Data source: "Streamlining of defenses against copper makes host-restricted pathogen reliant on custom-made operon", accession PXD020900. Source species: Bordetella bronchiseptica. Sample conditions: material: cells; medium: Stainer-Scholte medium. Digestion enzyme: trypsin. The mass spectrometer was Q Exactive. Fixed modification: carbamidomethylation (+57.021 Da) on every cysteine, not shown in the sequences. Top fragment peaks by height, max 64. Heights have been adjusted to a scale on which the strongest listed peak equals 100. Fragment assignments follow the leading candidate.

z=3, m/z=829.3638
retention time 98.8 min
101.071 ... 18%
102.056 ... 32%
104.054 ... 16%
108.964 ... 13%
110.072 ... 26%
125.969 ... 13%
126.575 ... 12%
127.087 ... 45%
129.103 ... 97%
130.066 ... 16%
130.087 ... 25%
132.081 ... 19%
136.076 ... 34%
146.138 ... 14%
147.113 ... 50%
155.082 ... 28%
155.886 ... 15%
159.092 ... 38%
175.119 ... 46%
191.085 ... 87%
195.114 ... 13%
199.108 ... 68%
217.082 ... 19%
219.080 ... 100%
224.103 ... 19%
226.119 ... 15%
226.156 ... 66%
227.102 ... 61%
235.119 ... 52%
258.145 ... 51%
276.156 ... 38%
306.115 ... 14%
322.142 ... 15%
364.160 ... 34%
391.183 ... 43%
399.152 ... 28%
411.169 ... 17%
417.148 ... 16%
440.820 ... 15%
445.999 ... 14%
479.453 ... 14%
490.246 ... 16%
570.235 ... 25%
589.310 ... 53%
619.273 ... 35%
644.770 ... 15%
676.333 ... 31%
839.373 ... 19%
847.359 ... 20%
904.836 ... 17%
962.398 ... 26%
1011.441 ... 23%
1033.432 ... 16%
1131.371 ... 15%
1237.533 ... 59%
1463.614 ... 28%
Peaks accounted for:
ion	m/z
imm E	102.056
imm M	104.054
imm H	110.072
y1-H2O	129.103
y2-NH3(2+)	130.066
y1-NH3	130.087
imm Y	136.076
y1	147.113
b2-CH4SO	155.082
imm W	159.092
a2	191.085
int(EP-CO)	199.108
int(SE)	217.082
b2	219.080
int(PK)	226.156
int(EP)	227.102
int(PH)	235.119
y2-H2O	258.145
y2	276.156
b3	306.115
b6-NH3(2+)	322.142
int(PHE)	364.160
y3	391.183
int(PEGD)	399.152
b4-H2O	417.148
y4	490.246
int(PKPHE)	589.310
y10(2+)	619.273
y5	676.333
y8	1011.441
y10	1237.533
Potential peptides:
* M(ox)ASEPKPHEPEPEGDYWVDEK [99%]
Modifications: oxidation on M1 | Calculated mass: 2485.0744 Da | Error: -1.9 ppm | Share of listed intensity explained: 72% | Bond coverage: 9 of 20 | Protein: Protein translocase subunit SecA (secA, Q7WFT1) | Location: 248-268 | Protein's organism: Bordetella bronchiseptica | Order not fixed by the main ion series: M1-A2, E4-E11, P12-E13, G14-Y16